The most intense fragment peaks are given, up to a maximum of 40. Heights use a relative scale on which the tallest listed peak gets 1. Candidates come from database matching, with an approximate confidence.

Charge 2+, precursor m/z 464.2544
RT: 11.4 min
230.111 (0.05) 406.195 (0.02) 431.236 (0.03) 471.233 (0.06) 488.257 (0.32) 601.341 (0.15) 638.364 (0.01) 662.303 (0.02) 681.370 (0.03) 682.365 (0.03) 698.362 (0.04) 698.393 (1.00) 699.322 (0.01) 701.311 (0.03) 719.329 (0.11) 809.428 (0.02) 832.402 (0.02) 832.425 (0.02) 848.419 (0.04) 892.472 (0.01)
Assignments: b2 at 230.111; y5 at 431.236; y6-NH3 at 471.233; y6 at 488.257; y7 at 601.341; y8-NH3 at 681.370; y8 at 698.393; y9-NH3 at 809.428
Assignment: TQPIGGAGAR
Confidence: secure
Modifications: none
Elemental formula: C38H66N14O13
Monoisotopic mass: 926.4934 Da
Cleavages seen: 4 of 9
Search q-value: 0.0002
Protein: Superoxide dismutase [Cu-Zn] (sodC, P20379)
Position in protein: 158-167
Protein's organism: Caulobacter vibrioides
Measured neutral mass: 926.494 Da
Order not shown by the fragments: T1-Q2, G6-R10

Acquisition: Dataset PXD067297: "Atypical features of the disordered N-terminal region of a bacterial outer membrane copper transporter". The sample comes from Caulobacter vibrioides NA1000. Proteins were subjected to digestion with trypsin. The experiment used timsTOF Pro as its mass spectrometer.